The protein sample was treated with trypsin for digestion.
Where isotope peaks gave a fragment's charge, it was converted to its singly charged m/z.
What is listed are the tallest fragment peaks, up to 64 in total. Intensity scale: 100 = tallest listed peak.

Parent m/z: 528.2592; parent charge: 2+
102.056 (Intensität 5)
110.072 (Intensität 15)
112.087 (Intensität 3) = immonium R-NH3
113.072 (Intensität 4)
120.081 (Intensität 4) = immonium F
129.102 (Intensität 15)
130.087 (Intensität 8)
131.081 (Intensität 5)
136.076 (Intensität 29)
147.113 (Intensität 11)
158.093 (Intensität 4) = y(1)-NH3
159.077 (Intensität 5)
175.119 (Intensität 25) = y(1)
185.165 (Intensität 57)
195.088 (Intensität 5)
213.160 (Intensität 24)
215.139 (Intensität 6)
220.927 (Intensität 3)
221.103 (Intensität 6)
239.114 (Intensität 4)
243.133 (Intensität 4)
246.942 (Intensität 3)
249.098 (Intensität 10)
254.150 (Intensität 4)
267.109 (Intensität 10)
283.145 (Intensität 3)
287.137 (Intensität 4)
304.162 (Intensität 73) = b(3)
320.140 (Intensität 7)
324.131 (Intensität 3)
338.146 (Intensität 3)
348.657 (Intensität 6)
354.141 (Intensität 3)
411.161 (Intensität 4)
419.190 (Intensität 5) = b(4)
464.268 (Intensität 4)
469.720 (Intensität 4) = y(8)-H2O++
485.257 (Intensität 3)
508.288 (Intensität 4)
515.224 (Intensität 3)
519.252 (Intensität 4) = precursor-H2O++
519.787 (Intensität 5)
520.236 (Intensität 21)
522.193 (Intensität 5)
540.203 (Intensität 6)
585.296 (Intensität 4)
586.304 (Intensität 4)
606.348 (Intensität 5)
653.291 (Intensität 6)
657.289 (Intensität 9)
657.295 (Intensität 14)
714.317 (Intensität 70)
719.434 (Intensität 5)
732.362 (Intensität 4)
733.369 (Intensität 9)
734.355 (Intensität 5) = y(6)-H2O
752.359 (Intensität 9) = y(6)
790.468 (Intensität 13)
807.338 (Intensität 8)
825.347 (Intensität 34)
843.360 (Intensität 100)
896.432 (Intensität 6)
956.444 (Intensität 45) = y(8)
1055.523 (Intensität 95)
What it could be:
1. VFGDLDSFR, probability 70%
2. another sequence or form, probability 30%
Observed mass: 1054.504 Da